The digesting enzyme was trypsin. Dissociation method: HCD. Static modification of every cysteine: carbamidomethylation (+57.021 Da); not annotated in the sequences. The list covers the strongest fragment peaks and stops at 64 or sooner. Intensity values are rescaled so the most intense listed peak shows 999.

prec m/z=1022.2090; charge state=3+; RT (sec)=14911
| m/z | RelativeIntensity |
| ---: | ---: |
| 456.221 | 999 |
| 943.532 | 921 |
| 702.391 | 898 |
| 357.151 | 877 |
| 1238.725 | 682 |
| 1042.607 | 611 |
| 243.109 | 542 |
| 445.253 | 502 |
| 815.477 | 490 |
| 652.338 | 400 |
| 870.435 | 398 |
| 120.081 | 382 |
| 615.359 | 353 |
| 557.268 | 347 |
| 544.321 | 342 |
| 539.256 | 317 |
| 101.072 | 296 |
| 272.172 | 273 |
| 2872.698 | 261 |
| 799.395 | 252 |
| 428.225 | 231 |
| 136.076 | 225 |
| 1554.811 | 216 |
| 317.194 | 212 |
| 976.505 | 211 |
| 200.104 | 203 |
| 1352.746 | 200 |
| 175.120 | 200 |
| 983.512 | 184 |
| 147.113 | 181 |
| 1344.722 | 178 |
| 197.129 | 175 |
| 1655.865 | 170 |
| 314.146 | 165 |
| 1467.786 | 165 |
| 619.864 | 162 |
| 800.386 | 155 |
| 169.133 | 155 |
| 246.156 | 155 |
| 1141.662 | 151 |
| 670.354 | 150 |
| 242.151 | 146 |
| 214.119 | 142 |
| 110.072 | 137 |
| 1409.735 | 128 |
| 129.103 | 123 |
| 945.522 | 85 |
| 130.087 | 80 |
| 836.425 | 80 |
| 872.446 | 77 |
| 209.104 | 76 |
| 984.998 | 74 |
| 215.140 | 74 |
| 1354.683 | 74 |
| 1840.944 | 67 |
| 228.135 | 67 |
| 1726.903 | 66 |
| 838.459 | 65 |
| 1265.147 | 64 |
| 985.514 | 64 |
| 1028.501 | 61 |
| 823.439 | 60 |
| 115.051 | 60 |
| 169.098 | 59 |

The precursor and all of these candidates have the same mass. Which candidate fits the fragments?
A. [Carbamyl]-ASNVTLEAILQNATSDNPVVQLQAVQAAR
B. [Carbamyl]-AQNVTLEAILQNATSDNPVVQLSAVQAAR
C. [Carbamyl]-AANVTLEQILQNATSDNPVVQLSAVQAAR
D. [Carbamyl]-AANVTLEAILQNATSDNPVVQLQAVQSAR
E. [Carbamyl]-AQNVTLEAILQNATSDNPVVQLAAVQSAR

Final answer: B, [Carbamyl]-AQNVTLEAILQNATSDNPVVQLSAVQAAR. The matched b and y ions number 7 for A, 30 for B, 24 for C, 3 for D and 26 for E.

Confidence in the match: near certain, 99%
Annotation: y1 = 175.12; y2 = 246.16; y3 = 317.19; y4 = 445.25; y5 = 544.32; y6 = 615.36; y7 = 702.39; y8 = 815.48; y9 = 943.53; y10 = 1042.61; y11 = 1141.66; y12 = 1238.73; y12^2 = 619.86; y13 = 1352.75; y14 = 1467.79; y15 = 1554.81; y16 = 1655.87; y17 = 1726.90; y18 = 1840.94; y19^2 = 985.00; b1 = 115.05; b2 = 243.11; b3 = 357.15; b4 = 456.22; b5 = 557.27; b6 = 670.35; b7 = 799.40; b8 = 870.44; b9 = 983.51; b13 = 1409.74; y4-NH3 = 428.23; y19-NH3^2 = 976.51; b5-H2O = 539.26; b6-H2O = 652.34; PV-CO internal = 169.13; PV internal = 197.13; QA internal = 200.10; NV internal = 214.12; TL internal = 215.14; VQ internal = 228.14; LQ internal = 242.15; QNA internal = 314.15; Imm-Q = 101.07